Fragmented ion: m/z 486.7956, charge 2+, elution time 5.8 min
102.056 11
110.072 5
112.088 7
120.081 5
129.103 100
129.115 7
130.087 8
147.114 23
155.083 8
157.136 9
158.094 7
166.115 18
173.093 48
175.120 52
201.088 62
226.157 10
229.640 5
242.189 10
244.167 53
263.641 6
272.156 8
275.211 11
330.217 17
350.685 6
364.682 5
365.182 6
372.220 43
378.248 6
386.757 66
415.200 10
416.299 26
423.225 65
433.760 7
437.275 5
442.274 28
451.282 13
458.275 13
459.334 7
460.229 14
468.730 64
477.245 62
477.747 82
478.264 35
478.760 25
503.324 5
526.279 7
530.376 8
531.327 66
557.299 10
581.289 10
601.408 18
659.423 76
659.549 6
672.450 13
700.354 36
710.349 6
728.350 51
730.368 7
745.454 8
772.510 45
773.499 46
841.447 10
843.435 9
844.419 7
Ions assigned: imm(E) at 102.056; imm(R-NH3) at 112.088; imm(R) at 129.115; y1-NH3 at 158.094; a2 at 173.093; y1 at 175.120; b2 at 201.088; y5(2+) at 330.217; y6-NH3(2+) at 378.248; y6(2+) at 386.757; y3 at 416.299; b4 at 442.274; y7(2+) at 451.282; y4 at 531.327; b5 at 557.299; y5 at 659.423; y6 at 772.510
Match: AEIKDLKR (confident)
Chemical formula: C42H77N13O13
Error: +0.3 ppm
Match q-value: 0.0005
Source protein: histidine kinase (DEACI_2520, A0A8S0X5Q2)
Location: 212-219
Residues whose order the peaks leave open: L6-K7

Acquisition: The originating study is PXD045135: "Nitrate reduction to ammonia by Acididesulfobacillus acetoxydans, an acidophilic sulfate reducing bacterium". The biological material was derived from Acididesulfobacillus acetoxydans. Sample conditions: strain: DSM 29876; material: cells; medium: anoxic basal medium with glycerol and yeast extract; time: mid-exponential phase; treatment: sulfate as electron acceptor (20 mM sulfate). The protease used was trypsin. Mass spectrometer: Orbitrap Exploris 480. Fragmentation method: HCD.